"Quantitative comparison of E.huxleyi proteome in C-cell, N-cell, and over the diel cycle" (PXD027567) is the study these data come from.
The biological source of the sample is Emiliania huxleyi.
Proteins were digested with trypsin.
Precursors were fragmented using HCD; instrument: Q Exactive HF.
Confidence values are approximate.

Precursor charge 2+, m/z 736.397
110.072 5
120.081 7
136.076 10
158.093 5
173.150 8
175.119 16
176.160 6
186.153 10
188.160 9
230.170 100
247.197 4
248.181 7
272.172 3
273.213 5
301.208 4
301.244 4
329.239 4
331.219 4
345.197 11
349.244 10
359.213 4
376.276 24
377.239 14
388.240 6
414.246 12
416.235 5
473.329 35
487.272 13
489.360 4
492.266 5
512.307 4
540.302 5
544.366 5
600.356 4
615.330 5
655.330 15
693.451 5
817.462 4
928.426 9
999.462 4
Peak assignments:
- 120.081: imm. F
- 136.076: imm. Y
- 230.170: tag ion
- 349.244: a1+
- 376.276: y1+
- 377.239: b1+
- 473.329: y2+
- 512.307: a2+
- 540.302: b2+
- 544.366: y3+
- 655.330: b3+
- 817.462: y6+
- 928.426: b6+
- 999.462: b7+
Best match: [+229.1629]-FYDSGEAPK[+229.1629] - 0.99
Mods: a TMT 6/10/11-plex tag on the N-terminus and a TMT 6/10/11-plex tag on K9 | Formula: C62[13C]8H104N12[15N]2O20 | Calculated monoisotopic mass: 1470.7760 Da | Protein match: Nucleolar protein 56 (EMIHUDRAFT_434886, R1CXI3) | Neutral mass: 1470.779 Da | Stretches of unproven order: S4-E6